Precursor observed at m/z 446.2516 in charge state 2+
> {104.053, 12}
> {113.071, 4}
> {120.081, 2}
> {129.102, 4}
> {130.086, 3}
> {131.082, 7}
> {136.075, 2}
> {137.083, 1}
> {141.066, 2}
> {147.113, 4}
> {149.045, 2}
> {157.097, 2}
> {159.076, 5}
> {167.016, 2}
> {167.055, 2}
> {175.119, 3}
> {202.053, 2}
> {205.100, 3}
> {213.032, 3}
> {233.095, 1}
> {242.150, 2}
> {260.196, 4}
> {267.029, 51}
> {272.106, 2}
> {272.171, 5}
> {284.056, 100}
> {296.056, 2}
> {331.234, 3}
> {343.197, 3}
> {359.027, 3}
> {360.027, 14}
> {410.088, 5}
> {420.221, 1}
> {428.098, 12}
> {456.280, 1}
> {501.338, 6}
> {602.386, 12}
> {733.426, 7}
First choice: GTMTGLALK
Reliability: near certain, 99%
Modifications: none | Elemental formula: C38H70N10O12S | Calculated monoisotopic mass: 890.4895 Da | Bond coverage: 6 of 8 | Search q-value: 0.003 | Protein's organism: Danio rerio | Order taken from the database: G1-T2, G5-L6
Explained peaks: 147.113: y1 | 260.196: y2 | 331.234: y3 | 501.338: y5 | 602.386: y6 | 733.426: y7 | 159.076: b2 | 129.102: y1-H2O | 130.086: y1-NH3 | 141.066: b2-H2O | 272.106: b3-H2O | 131.082: a2 | 242.150: internal GLA | 343.197: internal TGLA | 104.053: imm. M

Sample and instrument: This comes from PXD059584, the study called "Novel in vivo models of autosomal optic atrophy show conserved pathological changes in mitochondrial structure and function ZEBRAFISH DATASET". This sample is of Danio rerio origin. 25 larval heads lysed in LYSE buffer with beads and sonication; iST kit (PreOmics) digestion; C18 nano-LC (Ultimate 3000 RSLCnano) on Q Exactive, HCD; MaxQuant label-free quantification. Proteins were subjected to digestion with trypsin. Spectra were acquired on Q Exactive. The software merged each recognised isotope cluster into one peak at charge 1.